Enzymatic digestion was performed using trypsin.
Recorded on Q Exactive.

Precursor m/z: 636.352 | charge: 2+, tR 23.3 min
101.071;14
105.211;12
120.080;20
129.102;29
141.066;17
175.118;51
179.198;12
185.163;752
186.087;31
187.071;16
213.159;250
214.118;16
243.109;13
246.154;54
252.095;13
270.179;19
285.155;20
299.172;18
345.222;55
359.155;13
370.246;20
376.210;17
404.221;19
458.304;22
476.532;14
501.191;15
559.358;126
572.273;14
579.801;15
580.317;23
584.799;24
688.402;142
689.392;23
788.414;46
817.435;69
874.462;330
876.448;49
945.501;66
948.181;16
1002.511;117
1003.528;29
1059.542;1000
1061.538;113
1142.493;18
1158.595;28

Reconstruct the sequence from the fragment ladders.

The precursor ion at m/z 636.352 carries charge 2+, so its neutral mass is 1270.689 Da.

y ions read from the C-terminal end; the starting point is water plus a proton (19.018):
y1 175.118: +156.100 = R
y2 246.154: +71.036 = A
y3 345.222: +99.068 = V
y4 458.304: +113.082 = L/I
y5 559.358: +101.054 = T
y6 688.402: +129.044 = E
y7 817.435: +129.033 = E
y8 874.462: +57.027 = G
y9 945.501: +71.039 = A
y10 1002.511: +57.010 = G
y11 1059.542: +57.031 = G
y12 1158.595: +99.053 = V
Beyond the last y ion, up to the whole peptide (MH+): 113.10 = L/I

b ladder, starting at 1.007 for a proton, read from the N-terminus:
b2 213.159: +212.152 = a gap, perhaps L/I + V
b3 270.179: +57.020 = G

The match is the peptide LVGGAGEETIVAR. Its calculated mass is 1270.688 Da. Note that the steps do not separate L from I.

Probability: 99%
Annotation: {"y1": 175.118, "y2": 246.154, "y3": 345.222, "y4": 458.304, "y5": 559.358, "y6": 688.402, "y7": 817.435, "y8": 874.462, "y9": 945.501, "y10": 1002.511, "y11": 1059.542, "y12": 1158.595, "y12^2+": 579.801, "b2": 213.159, "b3": 270.179, "a2": 185.163, "int. GGA": 186.087, "int. GE": 187.071, "int. VGG": 214.118, "int. GGAG": 243.109, "int. VGGA": 285.155}